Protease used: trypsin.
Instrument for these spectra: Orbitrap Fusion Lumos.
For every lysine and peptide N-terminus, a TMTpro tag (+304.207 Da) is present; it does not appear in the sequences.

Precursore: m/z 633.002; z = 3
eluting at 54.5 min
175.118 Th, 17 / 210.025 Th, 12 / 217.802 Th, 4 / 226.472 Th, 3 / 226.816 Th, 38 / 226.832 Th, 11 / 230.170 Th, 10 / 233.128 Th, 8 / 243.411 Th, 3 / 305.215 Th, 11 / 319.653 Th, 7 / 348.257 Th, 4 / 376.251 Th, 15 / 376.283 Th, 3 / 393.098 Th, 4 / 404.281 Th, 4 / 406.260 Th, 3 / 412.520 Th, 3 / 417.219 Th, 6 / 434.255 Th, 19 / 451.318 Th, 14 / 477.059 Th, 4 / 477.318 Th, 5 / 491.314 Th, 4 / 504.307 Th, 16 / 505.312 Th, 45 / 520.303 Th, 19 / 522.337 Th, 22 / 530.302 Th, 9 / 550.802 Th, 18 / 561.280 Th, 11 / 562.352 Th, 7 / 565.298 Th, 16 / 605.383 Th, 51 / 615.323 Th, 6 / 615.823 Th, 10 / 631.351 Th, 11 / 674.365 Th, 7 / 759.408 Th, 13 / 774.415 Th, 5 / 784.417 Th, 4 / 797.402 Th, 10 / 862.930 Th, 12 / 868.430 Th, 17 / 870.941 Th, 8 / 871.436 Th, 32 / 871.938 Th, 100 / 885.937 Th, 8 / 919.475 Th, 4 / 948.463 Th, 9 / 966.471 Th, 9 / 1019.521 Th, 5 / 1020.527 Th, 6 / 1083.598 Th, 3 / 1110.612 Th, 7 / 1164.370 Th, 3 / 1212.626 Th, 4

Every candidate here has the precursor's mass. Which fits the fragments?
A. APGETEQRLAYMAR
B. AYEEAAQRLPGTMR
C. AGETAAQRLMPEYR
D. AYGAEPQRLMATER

AYEEAAQRLPGTMR, option B.

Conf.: very high, 99%
Assignments: 175.118 -> y1, 305.215 -> intact tag, 348.257 -> a1, 376.251 -> b1, 550.802 -> y10(2+), 561.280 -> y5, 615.323 -> y11(2+), 674.365 -> y6, 797.402 -> b4, 868.430 -> b5